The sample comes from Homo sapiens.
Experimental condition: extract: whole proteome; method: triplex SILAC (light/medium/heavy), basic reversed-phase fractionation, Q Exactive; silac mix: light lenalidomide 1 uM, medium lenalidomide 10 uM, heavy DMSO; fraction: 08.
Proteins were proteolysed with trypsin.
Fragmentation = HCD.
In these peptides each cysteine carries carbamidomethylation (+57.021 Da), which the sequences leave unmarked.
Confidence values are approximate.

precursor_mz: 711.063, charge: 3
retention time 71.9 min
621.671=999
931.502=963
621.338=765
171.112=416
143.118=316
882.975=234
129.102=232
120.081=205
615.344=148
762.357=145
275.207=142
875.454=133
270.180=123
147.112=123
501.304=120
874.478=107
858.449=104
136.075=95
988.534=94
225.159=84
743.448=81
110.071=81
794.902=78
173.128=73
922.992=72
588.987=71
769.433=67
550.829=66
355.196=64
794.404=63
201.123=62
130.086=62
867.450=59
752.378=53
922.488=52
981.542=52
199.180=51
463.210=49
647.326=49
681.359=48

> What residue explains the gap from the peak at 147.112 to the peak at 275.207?
Spacing 128.095 -> lysine (K), residue mass 128.095.

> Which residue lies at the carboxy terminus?
K (lysine).

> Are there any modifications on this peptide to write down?
No reportable modification.

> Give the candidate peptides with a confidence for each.
  GLVPPMHLADILMKNPEKK | 99%

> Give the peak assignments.
110.071 is imm. H, 129.102 is y1-H2O, 130.086 is y1-NH3, 143.118 is a2, 147.112 is y1, 171.112 is b2, 270.180 is b3, 275.207 is y2, 355.196 is int(PEK), 463.210 is int(PPMH), 501.304 is y4, 550.829 is y9^2, 615.344 is y5, 621.338 is y16^3, 621.671 is y16^3+i, 874.478 is y7, 882.975 is y15^2, 922.992 is y16-NH3^2, 931.502 is y16^2